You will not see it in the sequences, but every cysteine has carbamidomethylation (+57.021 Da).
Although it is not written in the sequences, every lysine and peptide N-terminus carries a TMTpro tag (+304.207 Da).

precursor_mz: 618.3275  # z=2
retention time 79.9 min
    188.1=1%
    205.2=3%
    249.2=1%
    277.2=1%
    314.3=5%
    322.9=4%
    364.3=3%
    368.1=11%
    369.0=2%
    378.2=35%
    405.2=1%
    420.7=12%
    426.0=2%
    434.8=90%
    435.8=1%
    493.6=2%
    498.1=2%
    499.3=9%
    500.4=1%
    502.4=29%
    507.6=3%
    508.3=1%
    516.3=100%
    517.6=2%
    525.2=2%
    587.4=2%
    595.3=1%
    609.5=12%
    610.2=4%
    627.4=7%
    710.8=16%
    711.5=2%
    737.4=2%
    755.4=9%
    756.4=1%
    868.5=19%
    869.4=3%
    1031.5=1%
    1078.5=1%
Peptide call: GHQQLYW, 0.99
Modified residues: only the fixed ones | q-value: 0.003 | Source protein: Small ribosomal subunit protein uS14 (RPS29, P62273) | Protein positions: 2-8 | Specificity: one end was not made by the enzyme
What each peak is:
y(1) 205.2
y(2) 368.1
y(2) M+1 369.0
b(4)^2 378.2
b(5)^2 434.8
b(2) 499.3
b(2) M+1 500.4
b(6)^2 516.3
b(3) 627.4
b(4) 755.4
b(4) M+1 756.4
b(5) 868.5
b(5) M+1 869.4

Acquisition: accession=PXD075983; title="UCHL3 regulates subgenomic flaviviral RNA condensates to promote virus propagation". This one is from Homo sapiens. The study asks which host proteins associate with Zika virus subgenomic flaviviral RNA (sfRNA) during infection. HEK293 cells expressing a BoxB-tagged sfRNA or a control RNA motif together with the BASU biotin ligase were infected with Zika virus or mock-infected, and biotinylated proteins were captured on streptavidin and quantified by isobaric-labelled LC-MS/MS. Conditions of this sample: strain: HEK293; material: streptavidin pulldown of cell lysate; extract: biotinylated proteins (BASU proximity labelling, streptavidin enrichment); mixed conditions: ZIKV sfRNA-BoxB or control RNA motif, Zika virus or mock infection. For digestion, trypsin was used. For these measurements the instrument was Q Exactive HF and fragmentation was done by CID. MS2 resolution: low (0.5 m/z tolerance).